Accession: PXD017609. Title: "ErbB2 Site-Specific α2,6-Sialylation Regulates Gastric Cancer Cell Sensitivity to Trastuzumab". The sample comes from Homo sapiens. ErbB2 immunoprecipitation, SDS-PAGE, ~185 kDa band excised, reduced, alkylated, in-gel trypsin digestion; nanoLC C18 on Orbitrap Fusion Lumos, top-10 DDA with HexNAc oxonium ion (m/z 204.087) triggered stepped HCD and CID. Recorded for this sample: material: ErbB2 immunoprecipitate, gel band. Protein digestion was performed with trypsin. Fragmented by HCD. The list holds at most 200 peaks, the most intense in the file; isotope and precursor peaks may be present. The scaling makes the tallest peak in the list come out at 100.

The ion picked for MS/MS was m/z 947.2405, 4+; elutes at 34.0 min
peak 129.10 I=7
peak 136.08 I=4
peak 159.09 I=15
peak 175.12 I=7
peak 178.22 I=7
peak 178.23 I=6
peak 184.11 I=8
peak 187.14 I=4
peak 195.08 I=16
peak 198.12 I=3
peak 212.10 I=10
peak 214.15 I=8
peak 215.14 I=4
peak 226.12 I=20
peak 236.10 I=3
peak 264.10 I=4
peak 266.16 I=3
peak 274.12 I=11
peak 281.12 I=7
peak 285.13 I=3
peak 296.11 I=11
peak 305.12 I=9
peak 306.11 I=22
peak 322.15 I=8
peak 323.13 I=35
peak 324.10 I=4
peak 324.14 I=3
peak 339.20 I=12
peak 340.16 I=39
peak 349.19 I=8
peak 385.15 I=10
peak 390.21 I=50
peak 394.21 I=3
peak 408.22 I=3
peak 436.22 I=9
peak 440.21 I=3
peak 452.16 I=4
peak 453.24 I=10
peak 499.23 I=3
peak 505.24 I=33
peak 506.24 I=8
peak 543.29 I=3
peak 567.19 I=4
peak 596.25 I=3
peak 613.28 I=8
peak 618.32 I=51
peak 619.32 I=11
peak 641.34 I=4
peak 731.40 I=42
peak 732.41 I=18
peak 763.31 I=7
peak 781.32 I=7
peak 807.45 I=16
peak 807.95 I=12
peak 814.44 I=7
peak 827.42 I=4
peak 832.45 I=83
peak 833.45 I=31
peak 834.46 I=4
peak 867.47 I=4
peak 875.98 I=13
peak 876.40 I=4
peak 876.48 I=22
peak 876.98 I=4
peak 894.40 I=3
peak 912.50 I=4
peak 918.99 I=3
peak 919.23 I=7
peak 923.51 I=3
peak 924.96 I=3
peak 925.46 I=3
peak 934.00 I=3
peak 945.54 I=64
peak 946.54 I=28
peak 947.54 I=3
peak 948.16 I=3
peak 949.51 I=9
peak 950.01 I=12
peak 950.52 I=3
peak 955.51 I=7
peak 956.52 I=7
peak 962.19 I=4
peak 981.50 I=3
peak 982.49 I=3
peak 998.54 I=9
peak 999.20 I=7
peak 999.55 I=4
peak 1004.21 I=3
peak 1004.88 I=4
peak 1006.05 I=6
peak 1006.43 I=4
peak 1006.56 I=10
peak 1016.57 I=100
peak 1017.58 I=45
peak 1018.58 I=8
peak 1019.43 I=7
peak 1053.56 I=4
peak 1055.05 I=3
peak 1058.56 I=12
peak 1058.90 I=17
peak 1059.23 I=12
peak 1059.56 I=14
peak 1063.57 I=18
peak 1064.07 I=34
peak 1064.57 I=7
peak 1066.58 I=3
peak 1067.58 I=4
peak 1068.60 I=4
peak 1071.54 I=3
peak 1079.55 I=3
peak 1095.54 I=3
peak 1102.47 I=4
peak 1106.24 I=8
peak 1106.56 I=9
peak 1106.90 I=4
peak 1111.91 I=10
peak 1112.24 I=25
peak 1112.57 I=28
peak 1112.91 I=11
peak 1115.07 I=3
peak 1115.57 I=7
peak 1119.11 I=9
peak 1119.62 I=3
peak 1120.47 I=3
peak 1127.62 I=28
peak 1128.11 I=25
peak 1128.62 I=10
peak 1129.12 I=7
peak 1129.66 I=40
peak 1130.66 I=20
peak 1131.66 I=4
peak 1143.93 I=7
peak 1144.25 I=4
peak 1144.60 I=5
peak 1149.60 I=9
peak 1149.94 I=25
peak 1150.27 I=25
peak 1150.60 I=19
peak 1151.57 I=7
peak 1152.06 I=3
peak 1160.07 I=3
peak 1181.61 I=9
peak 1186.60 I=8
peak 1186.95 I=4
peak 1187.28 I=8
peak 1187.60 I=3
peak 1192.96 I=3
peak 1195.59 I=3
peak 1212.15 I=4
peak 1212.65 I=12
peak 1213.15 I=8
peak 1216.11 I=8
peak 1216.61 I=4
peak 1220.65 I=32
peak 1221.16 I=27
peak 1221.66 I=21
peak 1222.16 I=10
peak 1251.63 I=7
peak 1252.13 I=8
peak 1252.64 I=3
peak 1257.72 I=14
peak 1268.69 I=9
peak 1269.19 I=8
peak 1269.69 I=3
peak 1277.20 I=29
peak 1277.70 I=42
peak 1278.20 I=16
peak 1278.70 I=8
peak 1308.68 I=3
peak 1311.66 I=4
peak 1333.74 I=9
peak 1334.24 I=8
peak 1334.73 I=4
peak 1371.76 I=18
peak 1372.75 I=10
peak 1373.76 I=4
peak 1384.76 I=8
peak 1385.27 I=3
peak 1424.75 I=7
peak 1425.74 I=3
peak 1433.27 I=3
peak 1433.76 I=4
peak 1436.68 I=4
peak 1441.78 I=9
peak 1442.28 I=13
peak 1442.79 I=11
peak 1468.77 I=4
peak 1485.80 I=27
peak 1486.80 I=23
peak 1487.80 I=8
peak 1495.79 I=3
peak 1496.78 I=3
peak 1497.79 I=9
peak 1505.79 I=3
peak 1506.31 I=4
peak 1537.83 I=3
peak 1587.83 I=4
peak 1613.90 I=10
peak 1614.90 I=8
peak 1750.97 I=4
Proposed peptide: NPQLC[+57.0215]YQDTILWKDIFHKNNQLALTLIDTNR (99%)
Formula: C169H265N47O50S | Theoretical neutral mass: 3784.9359 Da | Share of listed intensity explained: 79% | Bond coverage: 28 of 30 | Protein's organism: Homo sapiens | Measured neutral mass: 3784.933 Da | Order taken from the database: N1-P2, T29-N30
What each peak is:
imm(Y) 136.08
imm(W) 159.09
y1 175.12
a2 184.11
internal TI-CO 187.14
b2-NH3 195.08
internal PQ-CO 198.12
b2 212.10
internal TI 215.14
internal PQ 226.12
internal HK 266.16
internal LC[+57.0215] 274.12
internal FH 285.13
internal C[+57.0215]Y-CO 296.11
b3-H2O 322.15
b3-NH3 323.13
internal C[+57.0215]Y 324.10
b3-NH3 iso1 324.14
internal PQL 339.20
b3 340.16
y3 390.21
b4-NH3 436.22
internal C[+57.0215]YQ 452.16
b4 453.24
internal PQLC[+57.0215] 499.23
y4 505.24
y4 iso1 506.24
internal LWKD 543.29
internal C[+57.0215]YQD 567.19
b5-NH3 596.25
b5 613.28
y5 618.32
y5 iso1 619.32
y6 731.40
y6 iso1 732.41
y14^2 807.45
y14^2 iso1 807.95
y7-H2O 814.44
y7 832.45
y7 iso1 833.45
y7 iso2 834.46
y15-NH3^2 867.47
y15^2 875.98
y15^2 iso1 876.48
y15^2 iso2 876.98
y8 945.54
y8 iso1 946.54
y8 iso2 947.54
y16^2 949.51
y16^2 iso1 950.01
y16^2 iso2 950.52
y25^3 1004.21
y17^2 1006.05
y9 1016.57
y9 iso1 1017.58
y9 iso2 1018.58
b8 1019.43
y18-NH3^2 1055.05
y26^3 1058.56
y26^3 iso1 1058.90
y26^3 iso2 1059.23
y26^3 iso3 1059.56
y18^2 1063.57
y18^2 iso1 1064.07
y18^2 iso2 1064.57
b9-H2O 1102.47
y27^3 1111.91
y27^3 iso1 1112.24
y27^3 iso2 1112.57
y27^3 iso3 1112.91
y19-NH3^2 1119.11
y19-NH3^2 iso1 1119.62
b9 1120.47
y19^2 1127.62
y19^2 iso1 1128.11
y19^2 iso2 1128.62
y19^2 iso3 1129.12
y10 1129.66
y10 iso1 1130.66
y10 iso2 1131.66
y28^3 1149.60
y28^3 iso1 1149.94
y28^3 iso2 1150.27
y28^3 iso3 1150.60
y20-NH3^2 1212.15
y20^2 1220.65
y20^2 iso1 1221.16
y20^2 iso2 1221.66
y20^2 iso3 1222.16
y11 1257.72
y21-NH3^2 1268.69
y21-NH3^2 iso1 1269.19
y21-NH3^2 iso2 1269.69
y21^2 1277.20
y21^2 iso1 1277.70
y21^2 iso2 1278.20
y21^2 iso3 1278.70
y22^2 1333.74
y22^2 iso1 1334.24
y22^2 iso2 1334.73
y12 1371.76
y24-NH3^2 1433.27
y24-NH3^2 iso1 1433.76
y24^2 1441.78
y24^2 iso1 1442.28
y24^2 iso2 1442.79
y13-NH3 1468.77
y13 1485.80
y13 iso1 1486.80
y13 iso2 1487.80
y14 1613.90
y14 iso1 1614.90
y15 1750.97